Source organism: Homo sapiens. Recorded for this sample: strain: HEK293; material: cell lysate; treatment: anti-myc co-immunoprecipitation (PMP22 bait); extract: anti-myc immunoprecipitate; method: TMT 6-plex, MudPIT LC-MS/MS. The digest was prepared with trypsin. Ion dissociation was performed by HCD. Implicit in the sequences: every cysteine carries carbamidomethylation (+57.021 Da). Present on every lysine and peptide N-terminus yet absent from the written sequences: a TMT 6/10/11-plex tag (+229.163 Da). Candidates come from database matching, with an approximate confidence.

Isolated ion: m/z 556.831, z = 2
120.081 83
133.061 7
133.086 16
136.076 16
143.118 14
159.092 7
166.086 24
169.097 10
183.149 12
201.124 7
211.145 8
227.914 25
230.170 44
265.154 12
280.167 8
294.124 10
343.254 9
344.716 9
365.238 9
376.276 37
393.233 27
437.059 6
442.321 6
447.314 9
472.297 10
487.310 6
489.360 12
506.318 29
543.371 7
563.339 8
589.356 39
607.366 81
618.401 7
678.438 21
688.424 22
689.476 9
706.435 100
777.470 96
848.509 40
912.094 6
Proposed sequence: YLTVAAVF (prob. 99%)
Mods: only the fixed ones | Molecular formula: C52[13C]4H86N9[15N]O13 | Calculated mass: 1111.6480 Da | Matched intensity: 72% | Cleavages seen: 7 of 7 | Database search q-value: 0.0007 | Measured neutral mass: 1111.647 Da | Peptide ends: one end was not made by the enzyme | Order not shown by the fragments: none
Matched peaks: {"y1": 166.086, "y2": 265.154, "b1": 393.233, "b2": 506.318, "b3": 607.366, "b4": 706.435, "b5": 777.470, "b6": 848.509, "b3-H2O": 589.356, "b4-H2O": 688.424, "a1": 365.238, "a4": 678.438, "int TV": 201.124, "Imm-F": 120.081, "Imm-Y": 136.076, "cleaved tag": 230.170}